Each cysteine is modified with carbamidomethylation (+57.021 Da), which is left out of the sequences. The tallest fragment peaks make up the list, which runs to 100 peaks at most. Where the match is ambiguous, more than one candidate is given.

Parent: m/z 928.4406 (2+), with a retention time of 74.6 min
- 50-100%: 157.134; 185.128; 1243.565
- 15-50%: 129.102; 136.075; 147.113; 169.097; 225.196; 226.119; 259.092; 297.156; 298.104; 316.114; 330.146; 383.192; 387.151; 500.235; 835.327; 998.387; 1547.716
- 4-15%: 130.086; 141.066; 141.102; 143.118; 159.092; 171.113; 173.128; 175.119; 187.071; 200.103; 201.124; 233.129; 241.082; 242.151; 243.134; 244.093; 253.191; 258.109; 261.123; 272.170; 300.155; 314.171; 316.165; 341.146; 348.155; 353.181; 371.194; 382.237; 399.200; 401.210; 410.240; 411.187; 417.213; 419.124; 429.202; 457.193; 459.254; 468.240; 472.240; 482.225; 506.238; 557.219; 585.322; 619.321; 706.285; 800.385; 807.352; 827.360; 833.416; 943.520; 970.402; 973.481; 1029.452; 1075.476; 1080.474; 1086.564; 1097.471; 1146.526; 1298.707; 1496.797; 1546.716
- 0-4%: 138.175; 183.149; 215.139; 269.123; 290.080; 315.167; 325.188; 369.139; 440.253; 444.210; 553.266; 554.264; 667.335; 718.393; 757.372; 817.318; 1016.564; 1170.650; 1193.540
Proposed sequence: AIEEGIPAFTCEEYVK, probability 95%
PTMs: only the fixed ones
Elemental formula: C83H126N18O28S
Monoisotopic mass: 1854.8710 Da
Mass error: -2.3 ppm
Explained intensity: 41%
Bond coverage: 8 of 15
Species: Homo sapiens
Order not fixed by the main ion series: A1-I2, E4-G5, P7-A8, F9-T10, E12-V15
Annotated peaks: 157.134 -> a2, 1243.565 -> y10, 185.128 -> b2, 316.114 -> int. EEG, 500.235 -> b5, 129.102 -> y1-H2O, 136.075 -> imm Y, 298.104 -> int. EEG-H2O, 147.113 -> y1, 472.240 -> a5, 314.171 -> b3, 1075.476 -> y8, 827.360 -> y6, 706.285 -> int. PAFTCE, 130.086 -> y1-NH3, 482.225 -> b5-H2O, 316.165 -> int. PAF, 300.155 -> int. EGI, 419.124 -> int. CEE, 417.213 -> int. PAFT, 667.335 -> y5

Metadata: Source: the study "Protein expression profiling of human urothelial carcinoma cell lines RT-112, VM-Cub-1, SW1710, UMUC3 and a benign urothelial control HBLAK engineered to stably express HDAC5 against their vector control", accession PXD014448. Species sampled: Homo sapiens. Cells lysed in urea/thiourea/CHAPS buffer, proteins stacked in acrylamide gel, in-gel trypsin digestion; label-free LC-MS on Ultimate 3000 RSLC with 2 h gradient and Q Exactive Plus, data-dependent top10; MaxQuant LFQ. The sample: strain: UM-UC-3; material: cultured cells; genotype: empty vector control; health: urothelial carcinoma; medium: DMEM GlutaMAX with 10% fetal calf serum. Cleaved with trypsin. Spectra were acquired by HCD fragmentation.